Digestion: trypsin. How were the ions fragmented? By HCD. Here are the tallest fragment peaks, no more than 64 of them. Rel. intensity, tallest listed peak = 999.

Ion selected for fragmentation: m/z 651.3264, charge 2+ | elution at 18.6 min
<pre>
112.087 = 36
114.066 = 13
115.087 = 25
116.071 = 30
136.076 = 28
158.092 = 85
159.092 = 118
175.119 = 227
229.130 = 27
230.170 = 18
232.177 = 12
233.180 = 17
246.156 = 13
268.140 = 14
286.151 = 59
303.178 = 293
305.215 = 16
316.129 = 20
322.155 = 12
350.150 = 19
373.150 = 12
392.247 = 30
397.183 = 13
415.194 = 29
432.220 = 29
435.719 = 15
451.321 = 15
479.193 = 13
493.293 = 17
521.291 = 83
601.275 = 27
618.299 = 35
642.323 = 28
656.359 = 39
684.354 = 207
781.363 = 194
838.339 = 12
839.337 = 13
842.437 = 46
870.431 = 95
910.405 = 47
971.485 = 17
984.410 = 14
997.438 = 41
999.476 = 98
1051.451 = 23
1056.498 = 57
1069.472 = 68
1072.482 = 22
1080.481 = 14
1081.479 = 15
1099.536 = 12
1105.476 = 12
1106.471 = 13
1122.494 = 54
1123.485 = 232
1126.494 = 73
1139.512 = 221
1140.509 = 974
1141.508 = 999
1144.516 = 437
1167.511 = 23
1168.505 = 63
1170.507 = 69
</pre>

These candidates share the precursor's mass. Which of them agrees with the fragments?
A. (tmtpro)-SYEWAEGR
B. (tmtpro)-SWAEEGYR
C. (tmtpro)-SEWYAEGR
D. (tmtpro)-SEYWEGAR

Select D ((tmtpro)-SEYWEGAR).

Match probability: 99%
Ion assignments: imm(R-NH3) (112.087), imm(Y) (136.076), y1-NH3+ (158.092), imm(W) (159.092), y1+ (175.119), y2-NH3+ (229.130), y2+ (246.156), y3-NH3+ (286.151), y3+ (303.178), whole tag (305.215), internal WEG (373.150), b1+ (392.247), y4-NH3+ (415.194), y4+ (432.220), internal EYW (479.193), a2+ (493.293), b2+ (521.291), y5-NH3+ (601.275), y5+ (618.299), p-H2O++ (642.323), a3+ (656.359), b3+ (684.354), y6+ (781.363), a4+ (842.437), b4+ (870.431), y7+ (910.405), a5+ (971.485), b5+ (999.476), b6+ (1056.498)